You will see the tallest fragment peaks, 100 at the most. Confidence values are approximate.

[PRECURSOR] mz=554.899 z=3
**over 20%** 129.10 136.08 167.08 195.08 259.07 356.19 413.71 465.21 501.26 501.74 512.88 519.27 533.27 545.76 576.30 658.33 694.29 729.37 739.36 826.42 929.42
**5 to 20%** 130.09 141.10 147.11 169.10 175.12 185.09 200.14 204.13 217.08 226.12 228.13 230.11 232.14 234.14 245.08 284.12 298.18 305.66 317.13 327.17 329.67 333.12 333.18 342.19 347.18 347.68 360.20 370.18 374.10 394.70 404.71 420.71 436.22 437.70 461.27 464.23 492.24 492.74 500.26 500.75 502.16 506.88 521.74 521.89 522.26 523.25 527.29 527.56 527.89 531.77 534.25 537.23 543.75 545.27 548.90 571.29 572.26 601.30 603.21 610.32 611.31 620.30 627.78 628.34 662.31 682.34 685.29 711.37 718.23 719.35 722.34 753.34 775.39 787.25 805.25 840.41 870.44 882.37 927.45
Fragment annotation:
* 147.11 = y1
* 333.18 = y2
* 461.27 = y3
* 576.30 = y4
* 739.36 = y5
* 370.18 = y5(2+)
* 840.41 = y6
* 420.71 = y6(2+)
* 927.45 = y7
* 464.23 = y7(2+)
* 521.74 = y8(2+)
* 572.26 = y9(2+)
* 694.29 = y11(2+)
* 129.10 = y1-H2O
* 130.09 = y1-NH3
* 722.34 = y5-NH3
* 627.78 = y10-H2O(2+)
* 685.29 = y11-H2O(2+)
* 259.07 = b2-NH3
* 374.10 = b3-NH3
* 502.16 = b4-H2O
* 603.21 = b5-H2O
* 718.23 = b6-H2O
* 805.25 = b7-H2O
* 548.90 = precursor-H2O(3+)
* 136.08 = imm. Y
Peptide call: QM[Oxidation]DETDSTYDKE[Carbamidomethyl]K (45%); or QM[Oxidation]DETDSTYDK[Carbamidomethyl]EK (30%)
Too few site-determining ions to place the modification firmly.
Precursor neutral mass: 1661.675 Da

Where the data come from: Protein cleavage by trypsin. Instrument = Q Exactive; fragmentation = HCD.